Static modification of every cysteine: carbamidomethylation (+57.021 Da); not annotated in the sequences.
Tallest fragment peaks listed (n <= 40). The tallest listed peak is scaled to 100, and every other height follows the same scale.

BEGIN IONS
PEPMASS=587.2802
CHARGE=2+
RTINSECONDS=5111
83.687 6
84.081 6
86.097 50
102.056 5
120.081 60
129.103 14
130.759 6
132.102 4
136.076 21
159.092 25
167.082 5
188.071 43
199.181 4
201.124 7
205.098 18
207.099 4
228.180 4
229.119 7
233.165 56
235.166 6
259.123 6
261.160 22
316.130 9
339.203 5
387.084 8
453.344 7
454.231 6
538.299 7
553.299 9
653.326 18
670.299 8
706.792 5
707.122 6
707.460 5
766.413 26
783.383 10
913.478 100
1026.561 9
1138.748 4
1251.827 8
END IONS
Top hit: HASM(ox)LNIWW, highly likely
Theoretical neutral mass: 1172.5437 Da
Error: +1.8 ppm
Share of listed intensity explained: 18%
Bonds covered: 3 of 8
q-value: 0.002
From protein: Very long chain fatty acid elongase 5 (ELOVL5, Q9NYP7)
Location: 147-155
Measured neutral mass: 1172.546 Da
Stretches of unproven order: H1-N6
Peaks accounted for:
86.097 imm. L/I
159.092 imm. W
205.098 y1
670.299 b6
783.383 b7
Another precursor seems to contribute: FLFLDRTYV/2 at m/z 587.32, with b2 261.160, y4 538.299, y5 653.326, y6 766.413, y7 913.478, y8 1026.561

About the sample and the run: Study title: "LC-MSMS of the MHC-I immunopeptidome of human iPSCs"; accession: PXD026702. The sample was obtained from Homo sapiens. The study profiles MHC class I-presented peptides of human induced pluripotent stem cells to find pluripotency-associated peptides that could serve as shared tumor-specific antigens. Three iPSC lines were analysed either untreated or after interferon gamma treatment to raise MHC-I levels, each in two technical injections. Proteolytic digestion was not part of the sample preparation. Instrument of acquisition: Q Exactive HF.